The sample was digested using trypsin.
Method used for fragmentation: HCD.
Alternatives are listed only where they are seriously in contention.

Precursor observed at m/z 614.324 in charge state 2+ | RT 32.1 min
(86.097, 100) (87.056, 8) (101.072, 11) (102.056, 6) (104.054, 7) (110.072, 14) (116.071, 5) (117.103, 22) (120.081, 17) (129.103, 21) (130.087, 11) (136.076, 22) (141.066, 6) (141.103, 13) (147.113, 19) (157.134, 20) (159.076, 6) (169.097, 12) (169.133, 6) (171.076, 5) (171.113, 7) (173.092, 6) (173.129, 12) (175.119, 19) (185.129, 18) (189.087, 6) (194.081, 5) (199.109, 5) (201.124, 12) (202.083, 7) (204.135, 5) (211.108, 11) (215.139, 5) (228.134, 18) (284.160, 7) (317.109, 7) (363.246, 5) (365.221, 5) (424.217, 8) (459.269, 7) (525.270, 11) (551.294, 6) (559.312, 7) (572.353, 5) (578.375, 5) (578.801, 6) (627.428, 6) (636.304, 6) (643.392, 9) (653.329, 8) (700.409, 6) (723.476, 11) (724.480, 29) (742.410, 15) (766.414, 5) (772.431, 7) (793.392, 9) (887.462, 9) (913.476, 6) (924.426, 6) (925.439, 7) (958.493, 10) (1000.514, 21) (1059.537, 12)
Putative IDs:
1. APTADEAIGNLR [0.99]
Mods: none
Chemical formula: C51H86N16O19
Calculated monoisotopic mass: 1226.6255 Da
Share of listed intensity explained: 31%
Precursor neutral mass: 1226.633 Da
Residues the ladder does not order: G9-L11
Peaks accounted for:
86.097	Imm-L/I
175.119	y1
141.103	a2
1059.537	y10
169.097	b2
958.493	y9
887.462	y8
643.392	y6
87.056	Imm-N
459.269	y4
772.431	y7
578.801	y11(2+)
102.056	Imm-E
572.353	y5
Probably mixed in: VQSFIQTGGYK, charge 2, m/z 614.32; its peaks: y1 147.113, b2 228.134, y4 424.217, y5 525.270, y6 653.329, y7 766.414, y8 913.476, y9 1000.514